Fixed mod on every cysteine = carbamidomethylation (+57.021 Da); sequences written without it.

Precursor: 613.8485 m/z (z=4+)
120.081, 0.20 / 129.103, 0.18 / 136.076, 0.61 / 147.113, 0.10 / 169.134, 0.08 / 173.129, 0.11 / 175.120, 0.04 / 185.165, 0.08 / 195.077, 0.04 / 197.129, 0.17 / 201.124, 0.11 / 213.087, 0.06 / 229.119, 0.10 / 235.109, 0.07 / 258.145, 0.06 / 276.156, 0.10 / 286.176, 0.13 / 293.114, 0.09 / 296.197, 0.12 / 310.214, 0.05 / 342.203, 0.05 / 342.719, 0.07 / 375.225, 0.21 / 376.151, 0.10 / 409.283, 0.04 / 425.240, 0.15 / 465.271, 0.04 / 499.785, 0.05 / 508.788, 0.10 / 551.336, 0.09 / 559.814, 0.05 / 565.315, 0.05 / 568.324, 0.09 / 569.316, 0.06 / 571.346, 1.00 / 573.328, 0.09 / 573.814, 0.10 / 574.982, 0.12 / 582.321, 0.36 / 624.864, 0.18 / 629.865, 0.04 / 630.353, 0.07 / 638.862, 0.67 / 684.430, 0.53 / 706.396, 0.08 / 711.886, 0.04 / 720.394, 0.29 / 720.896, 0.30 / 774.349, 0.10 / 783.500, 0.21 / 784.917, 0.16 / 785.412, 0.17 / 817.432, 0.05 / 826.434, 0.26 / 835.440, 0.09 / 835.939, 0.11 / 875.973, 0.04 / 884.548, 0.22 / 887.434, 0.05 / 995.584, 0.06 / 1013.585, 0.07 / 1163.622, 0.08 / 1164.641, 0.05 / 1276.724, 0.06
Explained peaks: Imm-F 120.081, y1-H2O 129.103, Imm-Y 136.076, y1 147.113, int. PV-CO 169.134, int. TV-CO 173.129, int. PV 197.129, int. TV 201.124, int. VE 229.119, int. SF 235.109, y2-H2O 258.145, y2 276.156, y5 2+ 286.176, int. YE 293.114, int. PVV 296.197, int. VLP 310.214, y6 2+ 342.719, y3 375.225, int. VLPV 409.283, int. PVVE 425.240, b8 2+ 465.271, b9-H2O 2+ 499.785, b9 2+ 508.788, y5 571.346, b10-NH3 2+ 573.814, b10 2+ 582.321, b11-NH3 2+ 630.353, b11 2+ 638.862, y6 684.430, b12-NH3 2+ 711.886, b12 2+ 720.394, b12 2+ isotope 720.896, y7 783.500, b13 2+ 784.917, b13 2+ isotope 785.412, b14-H2O 2+ 826.434, b14 2+ 835.440, b14 2+ isotope 835.939, b15-H2O 2+ 875.973, y8 884.548, y9-H2O 995.584, y9 1013.585, b11 1276.724
Shortlist:
#1 KAFIRQNASFLYETVLPVVEK, 99%
Mods: none
Calculated mass: 2451.3526 Da
Precursor mass error: +5.0 ppm
Intensity explained: 83%
Bonds covered: 12 of 20
Protein: Exocyst complex component 8 (EXOC8, Q8IYI6)
Location: 671-691

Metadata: Species: Homo sapiens. Digestion protease: trypsin. How were the ions fragmented? By HCD.